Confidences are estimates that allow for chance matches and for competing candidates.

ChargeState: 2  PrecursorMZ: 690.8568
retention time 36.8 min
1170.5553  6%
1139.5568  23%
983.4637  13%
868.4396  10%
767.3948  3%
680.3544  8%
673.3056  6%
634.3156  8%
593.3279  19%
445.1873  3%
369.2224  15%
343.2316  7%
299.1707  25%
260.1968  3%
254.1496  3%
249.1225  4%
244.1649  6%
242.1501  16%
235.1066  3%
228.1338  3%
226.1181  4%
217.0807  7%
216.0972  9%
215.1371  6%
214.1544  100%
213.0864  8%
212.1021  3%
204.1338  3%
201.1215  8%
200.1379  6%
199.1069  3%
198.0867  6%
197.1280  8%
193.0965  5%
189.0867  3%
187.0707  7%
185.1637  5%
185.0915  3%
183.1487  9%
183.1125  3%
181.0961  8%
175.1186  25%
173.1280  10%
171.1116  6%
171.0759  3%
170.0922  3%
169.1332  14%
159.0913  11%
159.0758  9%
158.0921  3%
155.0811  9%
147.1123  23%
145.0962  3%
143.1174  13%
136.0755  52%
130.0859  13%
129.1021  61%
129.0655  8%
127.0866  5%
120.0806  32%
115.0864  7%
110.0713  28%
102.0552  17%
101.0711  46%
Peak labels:
147.1123,y1 +K
593.3279,y5
680.3544,y6 +S
767.3948,y7 +S
868.4396,y8 +T
983.4637,y9 +D
1139.5568,y11 +GV
129.0655,b1 +[+57.0215]-A
242.1501,b2 +I
299.1707,b3 +G
129.1021,y1-H2O
130.0859,y1-NH3
101.0711,a1
214.1544,a2
143.1174,internal IG-CO
171.0759,internal TS-H2O
171.1116,internal IG
181.0961,internal PT-H2O
185.0915,internal SP
189.0867,internal TS
199.1069,internal PT
217.0807,internal DT
249.1225,internal TF
120.0806,F immonium
Suggested sequence: [+57.0215]-AIGVDTSSPTFTK, probable
Modified residues: carbamidomethylation on the N-terminus; Monoisotopic mass: 1379.6933 Da; Error: +4.2 ppm; Backbone bonds with an ion: 9 of 12; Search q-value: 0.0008; Protein match: Phospho-2-dehydro-3-deoxyheptonate aldolase (AroA, B7FRJ9); Neutral mass: 1379.699 Da

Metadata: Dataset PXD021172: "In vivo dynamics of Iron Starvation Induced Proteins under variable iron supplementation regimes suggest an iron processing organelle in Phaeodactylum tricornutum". The specimen is from Phaeodactylum tricornutum. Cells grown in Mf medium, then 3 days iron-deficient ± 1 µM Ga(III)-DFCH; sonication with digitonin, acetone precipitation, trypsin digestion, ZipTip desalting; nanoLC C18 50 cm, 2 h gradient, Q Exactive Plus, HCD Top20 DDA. Experimental condition: material: cells. Digested with trypsin. The data come from Q Exactive Plus.